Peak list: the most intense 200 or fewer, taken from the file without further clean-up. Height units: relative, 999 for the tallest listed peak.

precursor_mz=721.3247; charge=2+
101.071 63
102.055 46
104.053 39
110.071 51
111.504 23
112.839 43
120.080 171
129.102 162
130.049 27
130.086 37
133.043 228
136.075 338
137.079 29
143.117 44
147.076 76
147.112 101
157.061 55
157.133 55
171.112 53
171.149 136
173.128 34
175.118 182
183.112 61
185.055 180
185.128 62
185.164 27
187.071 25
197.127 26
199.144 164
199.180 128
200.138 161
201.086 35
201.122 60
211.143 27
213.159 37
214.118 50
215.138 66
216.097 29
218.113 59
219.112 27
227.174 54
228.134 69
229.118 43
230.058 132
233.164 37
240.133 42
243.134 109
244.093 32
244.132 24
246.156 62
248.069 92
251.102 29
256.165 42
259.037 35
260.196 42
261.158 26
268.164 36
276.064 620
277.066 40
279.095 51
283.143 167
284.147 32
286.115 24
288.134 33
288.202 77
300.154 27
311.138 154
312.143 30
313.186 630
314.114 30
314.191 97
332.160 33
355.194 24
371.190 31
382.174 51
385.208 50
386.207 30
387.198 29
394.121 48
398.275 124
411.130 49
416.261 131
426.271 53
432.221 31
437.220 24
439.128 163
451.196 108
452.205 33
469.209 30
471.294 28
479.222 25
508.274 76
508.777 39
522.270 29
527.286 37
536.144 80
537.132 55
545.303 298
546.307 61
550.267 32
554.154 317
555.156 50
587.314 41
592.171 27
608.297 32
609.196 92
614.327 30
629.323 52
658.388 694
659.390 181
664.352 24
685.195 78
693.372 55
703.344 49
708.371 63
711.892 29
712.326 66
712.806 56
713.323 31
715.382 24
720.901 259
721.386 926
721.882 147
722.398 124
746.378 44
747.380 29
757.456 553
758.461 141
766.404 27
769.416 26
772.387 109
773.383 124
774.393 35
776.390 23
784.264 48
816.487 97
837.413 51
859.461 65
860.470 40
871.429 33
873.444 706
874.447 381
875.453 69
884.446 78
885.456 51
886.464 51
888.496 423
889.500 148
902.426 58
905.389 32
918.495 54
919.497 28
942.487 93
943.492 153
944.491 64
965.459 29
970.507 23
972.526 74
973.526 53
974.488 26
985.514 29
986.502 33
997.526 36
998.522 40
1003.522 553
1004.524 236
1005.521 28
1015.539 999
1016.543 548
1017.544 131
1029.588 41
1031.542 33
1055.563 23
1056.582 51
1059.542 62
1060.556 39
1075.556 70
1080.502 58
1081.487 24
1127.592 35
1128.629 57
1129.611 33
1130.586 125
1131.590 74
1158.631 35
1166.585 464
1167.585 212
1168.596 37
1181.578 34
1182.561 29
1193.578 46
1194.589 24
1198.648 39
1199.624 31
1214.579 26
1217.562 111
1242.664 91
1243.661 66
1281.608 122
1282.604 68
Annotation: y1 +R at 175.12, y2 +L at 288.20, y3 +Q at 416.26, y4 +E at 545.30, y5 +L at 658.39, y6 +V at 757.46, y7 +M at 888.50, y8 +D at 1003.52, y9 +Y at 1166.59, y10 +D at 1281.61, b2 +C[Carbamidomethyl]D at 276.06, b3 +Y at 439.13, b4 +D at 554.15, b5 +M at 685.20, b6 +V at 784.26, y8-H2O at 985.51, y8-NH3 at 986.50, b4-H2O at 536.14, a1 at 133.04, a2 at 248.07, a3 at 411.13, precursor-H2O++ at 712.33, precursor-NH3++ at 712.81, int VL-CO at 185.16, int VL at 213.16, int LE-CO at 215.14, int LE at 243.13, int DY-CO at 251.10, int DY at 279.10, int LEQ at 371.19, int DYD at 394.12, imm(Q) at 101.07, imm(E) at 102.06, imm(M) at 104.05, imm(Y) at 136.08, imm(Y) 13C at 137.08, b2 13C at 277.07, y4 13C at 546.31, b4 13C at 555.16, y5 13C at 659.39, y6 13C at 758.46, y7 13C at 889.50, y8 13C at 1004.52, y8 13C2 at 1005.52, y9 13C at 1167.59, y9 13C2 at 1168.60, y10 13C at 1282.60
Candidate peptides:
1. C[Carbamidomethyl]DYDMVLEQLR	almost certain, 99%
Share of listed intensity explained: 37%
Precursor neutral mass: 1440.635 Da
Residues the ladder does not order: none
Likely interfering peptide: YFASVPFPEVER/2 at m/z 720.86, with b2 at 311.14, b3 at 382.17, b4 at 469.21, y5 at 629.32, y6 at 776.39, y7 at 873.44, y9 at 1059.54, y10 at 1130.59

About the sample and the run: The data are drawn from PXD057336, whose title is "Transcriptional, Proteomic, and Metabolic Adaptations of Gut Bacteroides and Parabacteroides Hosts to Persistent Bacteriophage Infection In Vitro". Peptides were generated by digestion with trypsin. Run on Orbitrap Exploris 480, fragmented with HCD.